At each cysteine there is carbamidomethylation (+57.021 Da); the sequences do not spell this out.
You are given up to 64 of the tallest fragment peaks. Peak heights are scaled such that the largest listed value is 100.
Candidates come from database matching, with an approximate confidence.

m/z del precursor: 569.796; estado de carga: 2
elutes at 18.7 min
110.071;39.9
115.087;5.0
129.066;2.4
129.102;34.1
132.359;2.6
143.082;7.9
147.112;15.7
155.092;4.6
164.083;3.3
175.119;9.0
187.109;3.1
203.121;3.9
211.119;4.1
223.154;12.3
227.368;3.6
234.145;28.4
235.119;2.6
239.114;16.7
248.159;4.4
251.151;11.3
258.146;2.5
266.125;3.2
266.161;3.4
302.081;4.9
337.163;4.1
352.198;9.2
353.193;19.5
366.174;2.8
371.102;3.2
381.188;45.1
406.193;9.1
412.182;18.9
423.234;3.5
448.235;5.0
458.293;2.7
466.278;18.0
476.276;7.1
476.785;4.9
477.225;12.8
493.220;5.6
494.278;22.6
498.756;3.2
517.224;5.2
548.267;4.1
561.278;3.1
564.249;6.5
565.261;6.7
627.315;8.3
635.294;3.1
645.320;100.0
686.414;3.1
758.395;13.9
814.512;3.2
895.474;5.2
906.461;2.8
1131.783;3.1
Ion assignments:
y1 147.112
y2 234.145
y4 406.193
y5 477.225
y6 548.267
y7 645.320
y8 758.395
y9 895.474
y9++ 448.235
y10++ 498.756
b2 143.082
b4 381.188
b5 494.278
y1-H2O 129.102
y6-NH3++ 266.125
y7-H2O 627.315
a2 115.087
a4 353.193
a5 466.278
parent-NH3++ 561.278
AG internal 129.066
TH-CO internal 211.119
HI-CO internal 223.154
TH internal 239.114
HI internal 251.151
THI internal 352.198
PAAGD internal 412.182
ATHI internal 423.234
immonium H 110.071
Ranked matches:
1. AATHIPAAGDSK (0.99)
Formula: C48H79N15O17 | Theoretical neutral mass: 1137.5778 Da | Explained intensity: 81% | Bonds covered: 9 of 11 | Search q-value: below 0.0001 | From protein: Band 4.1-like protein 5 (EPB41L5, Q9HCM4) | Taxon: Homo sapiens | Observed mass: 1137.577 Da

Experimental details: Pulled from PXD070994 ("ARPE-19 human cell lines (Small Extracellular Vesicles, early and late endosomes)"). Source species: Homo sapiens. Peptides were generated by digestion with trypsin. Instrument: Q Exactive HF.